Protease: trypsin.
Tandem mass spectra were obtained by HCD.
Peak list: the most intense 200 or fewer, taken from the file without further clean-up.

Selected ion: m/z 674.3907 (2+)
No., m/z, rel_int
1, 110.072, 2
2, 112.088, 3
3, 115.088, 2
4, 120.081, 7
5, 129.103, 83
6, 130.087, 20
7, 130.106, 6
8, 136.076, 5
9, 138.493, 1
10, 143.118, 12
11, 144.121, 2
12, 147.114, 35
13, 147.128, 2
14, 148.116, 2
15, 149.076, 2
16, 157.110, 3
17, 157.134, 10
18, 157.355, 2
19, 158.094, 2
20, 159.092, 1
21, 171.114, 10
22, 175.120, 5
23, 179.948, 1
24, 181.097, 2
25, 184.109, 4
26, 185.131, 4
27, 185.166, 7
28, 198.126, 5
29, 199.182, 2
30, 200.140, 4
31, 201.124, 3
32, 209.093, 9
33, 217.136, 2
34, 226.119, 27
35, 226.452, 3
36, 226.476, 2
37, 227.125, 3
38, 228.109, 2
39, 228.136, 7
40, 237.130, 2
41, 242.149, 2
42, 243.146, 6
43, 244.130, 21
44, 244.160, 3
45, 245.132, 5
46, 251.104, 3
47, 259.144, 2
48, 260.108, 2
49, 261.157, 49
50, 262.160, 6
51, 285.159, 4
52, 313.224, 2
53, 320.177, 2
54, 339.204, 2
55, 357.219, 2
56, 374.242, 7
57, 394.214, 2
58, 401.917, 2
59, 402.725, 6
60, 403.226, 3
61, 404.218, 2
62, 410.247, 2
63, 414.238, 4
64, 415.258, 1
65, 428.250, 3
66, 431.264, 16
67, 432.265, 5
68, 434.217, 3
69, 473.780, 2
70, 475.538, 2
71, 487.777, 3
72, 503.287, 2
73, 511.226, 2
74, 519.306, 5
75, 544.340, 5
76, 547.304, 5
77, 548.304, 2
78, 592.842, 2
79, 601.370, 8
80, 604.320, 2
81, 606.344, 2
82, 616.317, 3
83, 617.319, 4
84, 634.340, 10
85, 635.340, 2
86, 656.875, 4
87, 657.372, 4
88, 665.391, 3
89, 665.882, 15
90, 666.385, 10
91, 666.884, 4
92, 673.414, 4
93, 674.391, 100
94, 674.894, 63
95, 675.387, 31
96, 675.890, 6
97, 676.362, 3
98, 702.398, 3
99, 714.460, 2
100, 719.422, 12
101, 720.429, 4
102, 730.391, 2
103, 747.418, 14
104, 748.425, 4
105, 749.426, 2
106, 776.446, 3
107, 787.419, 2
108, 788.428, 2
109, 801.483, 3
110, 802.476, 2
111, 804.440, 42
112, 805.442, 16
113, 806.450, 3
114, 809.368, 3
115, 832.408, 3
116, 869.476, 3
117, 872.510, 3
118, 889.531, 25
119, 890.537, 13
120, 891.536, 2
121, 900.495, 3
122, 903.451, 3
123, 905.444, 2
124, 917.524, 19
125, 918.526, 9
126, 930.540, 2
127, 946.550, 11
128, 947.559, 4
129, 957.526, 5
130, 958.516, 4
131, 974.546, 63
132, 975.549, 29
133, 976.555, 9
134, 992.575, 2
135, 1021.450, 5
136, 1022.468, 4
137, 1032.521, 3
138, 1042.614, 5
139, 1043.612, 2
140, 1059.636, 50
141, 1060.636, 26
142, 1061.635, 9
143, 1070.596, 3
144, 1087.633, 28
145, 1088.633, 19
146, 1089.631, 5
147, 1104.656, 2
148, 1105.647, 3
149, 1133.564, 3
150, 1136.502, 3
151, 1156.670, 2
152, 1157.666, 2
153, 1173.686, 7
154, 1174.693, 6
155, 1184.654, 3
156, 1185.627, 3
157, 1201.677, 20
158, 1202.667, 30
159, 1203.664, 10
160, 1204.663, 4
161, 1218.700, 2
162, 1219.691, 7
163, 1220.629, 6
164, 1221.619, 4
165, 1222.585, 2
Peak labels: 147.114 y1+ +K, 261.157 y2+ +N, 374.242 y3+ +L, 431.264 y4+ +G, 601.370 y6+ +GL, 714.460 y7+ +L, 801.483 y8+ +S, 320.177 b2+ +RY, 434.217 b3+ +N, 547.304 b4+ +L, 634.340 b5+ +S, 747.418 b6+ +L, 804.440 b7+ +G, 402.725 b7++, 917.524 b8+ +L, 974.546 b9+ +G, 487.777 b9++, 1087.633 b10+ +L, 1201.677 b11+ +N, 129.103 y1-H2O+, 130.087 y1-NH3+, 243.146 y2-H2O+, 244.130 y2-NH3+, 357.219 y3-NH3+, 414.238 y4-NH3+, 730.391 b6-NH3+, 787.419 b7-NH3+, 394.214 b7-NH3++, 900.495 b8-NH3+, 957.526 b9-NH3+, 1070.596 b10-NH3+, 1184.654 b11-NH3+, 519.306 a4+, 606.344 a5+, 719.422 a6+, 776.446 a7+, 889.531 a8+, 946.550 a9+, 1059.636 a10+, 1173.686 a11+, 665.391 precursor-H2O++, 665.882 precursor-NH3++, 674.391 precursor++, 143.118 LG-CO internal, 171.114 LG internal, 200.140 NL-CO internal, 201.124 LS internal, 228.136 NL internal, 285.159 GLN internal, 428.250 NLSL internal, 112.088 Imm-R-NH3, 136.076 Imm-Y, 130.106 y1-H2O+ iso1, 144.121 LG-CO internal iso1, 148.116 y1+ iso1, 245.132 y2-NH3+ iso1, 262.160 y2+ iso1, 403.226 b7++ iso1, 432.265 y4+ iso1, 548.304 b4+ iso1, 635.340 b5+ iso1, 666.385 precursor-NH3++ iso1, 666.884 precursor-NH3++ iso2, 674.894 precursor++ iso1, 720.429 a6+ iso1, 748.425 b6+ iso1, 749.426 b6+ iso2, 788.428 b7-NH3+ iso1, 805.442 b7+ iso1, 806.450 b7+ iso2, 890.537 a8+ iso1, 891.536 a8+ iso2, 918.526 b8+ iso1, 947.559 a9+ iso1, 975.549 b9+ iso1, 976.555 b9+ iso2, 1060.636 a10+ iso1, 1061.635 a10+ iso2, 1088.633 b10+ iso1, 1089.631 b10+ iso2, 1174.693 a11+ iso1
Interpretation: RYNLSLGLGLNK
Probability: 99%
Modifications: none; Elemental formula: C60H102N18O17; Explained intensity: 75%; Backbone bonds with an ion: 10 of 11; Organism: Triticum aestivum; Precursor neutral mass: 1346.767 Da; Residues the ladder does not order: R1-Y2